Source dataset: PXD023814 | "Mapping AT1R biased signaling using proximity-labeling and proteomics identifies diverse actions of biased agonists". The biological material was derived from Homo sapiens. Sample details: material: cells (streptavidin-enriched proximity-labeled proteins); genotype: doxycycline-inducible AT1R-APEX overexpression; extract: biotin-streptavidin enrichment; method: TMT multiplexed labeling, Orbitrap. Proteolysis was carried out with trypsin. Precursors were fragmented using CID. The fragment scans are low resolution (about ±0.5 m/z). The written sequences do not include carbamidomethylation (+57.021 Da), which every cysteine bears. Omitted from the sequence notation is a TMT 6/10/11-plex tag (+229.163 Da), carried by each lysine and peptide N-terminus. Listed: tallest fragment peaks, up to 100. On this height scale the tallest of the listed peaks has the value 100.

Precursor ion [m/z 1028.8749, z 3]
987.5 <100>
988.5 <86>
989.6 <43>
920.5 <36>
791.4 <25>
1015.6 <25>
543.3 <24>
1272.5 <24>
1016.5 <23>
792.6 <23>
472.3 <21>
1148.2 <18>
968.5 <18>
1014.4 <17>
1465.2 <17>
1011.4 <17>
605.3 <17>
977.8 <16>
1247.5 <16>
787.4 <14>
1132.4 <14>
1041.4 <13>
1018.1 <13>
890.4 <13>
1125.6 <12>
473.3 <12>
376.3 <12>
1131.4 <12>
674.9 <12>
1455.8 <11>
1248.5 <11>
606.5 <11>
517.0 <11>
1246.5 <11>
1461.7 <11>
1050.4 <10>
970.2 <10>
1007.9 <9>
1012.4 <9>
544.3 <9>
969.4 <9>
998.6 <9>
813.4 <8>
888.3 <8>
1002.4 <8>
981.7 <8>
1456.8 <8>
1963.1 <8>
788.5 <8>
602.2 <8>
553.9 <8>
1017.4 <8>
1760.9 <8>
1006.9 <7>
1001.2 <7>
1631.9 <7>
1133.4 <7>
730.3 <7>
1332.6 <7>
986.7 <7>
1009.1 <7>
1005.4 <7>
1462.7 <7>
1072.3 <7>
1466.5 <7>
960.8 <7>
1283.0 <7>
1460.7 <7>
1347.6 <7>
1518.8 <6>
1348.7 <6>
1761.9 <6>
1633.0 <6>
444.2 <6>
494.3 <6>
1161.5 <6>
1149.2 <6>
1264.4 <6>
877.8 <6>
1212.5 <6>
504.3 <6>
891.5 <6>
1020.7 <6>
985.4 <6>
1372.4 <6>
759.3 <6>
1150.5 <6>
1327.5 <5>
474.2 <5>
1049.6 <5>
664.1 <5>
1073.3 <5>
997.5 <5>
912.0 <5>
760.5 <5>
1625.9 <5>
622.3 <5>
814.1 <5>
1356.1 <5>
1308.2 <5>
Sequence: LEAPFTQDDTLGLENSHPVWTQK - 99%
PTMs: only the fixed ones
Molecular formula: C133[13C]8H216N32[15N]2O43
Theoretical neutral mass: 3083.5970 Da
Precursor mass error: +1.9 ppm
Bonds covered: 15 of 22
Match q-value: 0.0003
Protein: Transforming acidic coiled-coil-containing protein 3 (TACC3, Q9Y6A5)
Position in protein: 78-100
Species: Homo sapiens
Precursor neutral mass: 3083.603 Da
Stretches of unproven order: L1-E2, P4-F5, Q7-D8, G12-N15, S16-H17
Fragment annotation: y1+ = 376.3 | a2+ = 444.2 | b2+ = 472.3 | y6++ = 494.3 | y2+ = 504.3 | b3+ = 543.3 | b3+ iso1 = 544.3 | y3+ = 605.3 | y8++ = 606.5 | b4-H2O+ = 622.3 | b5+ = 787.4 | b5+ iso1 = 788.5 | y4+ = 791.4 | y12++ = 813.4 | b6+ = 888.3 | y5+ = 890.4 | y5+ iso1 = 891.5 | y15-H2O++ = 968.5 | y15++ = 977.8 | y6+ = 987.5 | b17++ = 1049.6 | b9+ = 1246.5 | b10+ = 1347.6 | b10+ iso1 = 1348.7 | b11+ = 1460.7